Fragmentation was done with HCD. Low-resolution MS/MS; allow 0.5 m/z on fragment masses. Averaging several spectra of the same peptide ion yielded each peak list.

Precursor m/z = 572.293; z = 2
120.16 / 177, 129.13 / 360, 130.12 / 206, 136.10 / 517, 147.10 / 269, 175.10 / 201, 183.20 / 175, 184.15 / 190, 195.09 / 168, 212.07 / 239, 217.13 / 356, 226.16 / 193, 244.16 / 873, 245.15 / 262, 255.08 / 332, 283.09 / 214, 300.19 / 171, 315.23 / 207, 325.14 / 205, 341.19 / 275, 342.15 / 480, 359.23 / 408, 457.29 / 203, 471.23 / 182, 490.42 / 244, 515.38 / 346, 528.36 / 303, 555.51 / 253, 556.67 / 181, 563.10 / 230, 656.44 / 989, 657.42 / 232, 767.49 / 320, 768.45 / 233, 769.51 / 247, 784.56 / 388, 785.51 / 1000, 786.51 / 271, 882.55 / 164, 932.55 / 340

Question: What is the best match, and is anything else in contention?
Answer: NPFEGAAAAAPK (0.99)

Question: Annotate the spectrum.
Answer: 120.16 (imm F) | 129.13 (y1-H2O) | 147.10 (y1) | 184.15 (a2) | 195.09 (b2-NH3) | 212.07 (b2) | 226.16 (y2-H2O) | 244.16 (y2) | 300.19 (y7++) | 315.23 (y3) | 341.19 (b3-H2O) | 342.15 (b3-NH3) | 359.23 (b3) | 457.29 (y5) | 471.23 (b4-NH3) | 515.38 (y11++) | 528.36 (y6) | 656.44 (y8) | 657.42 (y8 isotope) | 785.51 (y9) | 786.51 (y9 isotope) | 882.55 (b10-H2O) | 932.55 (y10)

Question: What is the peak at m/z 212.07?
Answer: m/z 212.07 is b2: the first 2 residues (NP), charge 1+.

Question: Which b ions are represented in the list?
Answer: b2 and b3.